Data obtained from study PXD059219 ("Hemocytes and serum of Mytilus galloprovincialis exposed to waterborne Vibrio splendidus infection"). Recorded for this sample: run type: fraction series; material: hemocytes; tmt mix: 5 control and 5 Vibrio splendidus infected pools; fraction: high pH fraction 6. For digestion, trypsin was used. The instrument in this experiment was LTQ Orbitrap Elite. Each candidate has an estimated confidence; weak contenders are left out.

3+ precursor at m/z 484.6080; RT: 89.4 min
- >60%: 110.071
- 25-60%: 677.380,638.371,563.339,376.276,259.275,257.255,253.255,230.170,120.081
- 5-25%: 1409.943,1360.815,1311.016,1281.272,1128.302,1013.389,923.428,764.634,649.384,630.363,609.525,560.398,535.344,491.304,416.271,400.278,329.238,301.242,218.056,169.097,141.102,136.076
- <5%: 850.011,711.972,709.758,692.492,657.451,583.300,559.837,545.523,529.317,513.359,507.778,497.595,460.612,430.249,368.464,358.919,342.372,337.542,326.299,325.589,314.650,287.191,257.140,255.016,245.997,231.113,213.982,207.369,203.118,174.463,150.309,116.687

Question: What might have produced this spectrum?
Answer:
1. [TMT6plex]-VSFNHFDK[TMT6plex]: confident, 99%

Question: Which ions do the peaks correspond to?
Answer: 376.28 -> y1; 491.30 -> y2; 638.37 -> y3; 329.24 -> b1; 416.27 -> b2; 563.34 -> b3; 677.38 -> b4; 301.24 -> a1; 535.34 -> a3; 649.38 -> a4; 110.07 -> imm H; 120.08 -> imm F; 230.17 -> tag ion

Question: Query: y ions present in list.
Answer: y1, y2 and y3.

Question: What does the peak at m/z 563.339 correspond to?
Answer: m/z 563.339 is due to b3, that is, the first 3 residues (VSF), charge 1+.

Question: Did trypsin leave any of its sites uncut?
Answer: There are none.

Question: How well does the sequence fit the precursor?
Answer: We calculate m/z 484.6064, so the error is +3.3 ppm.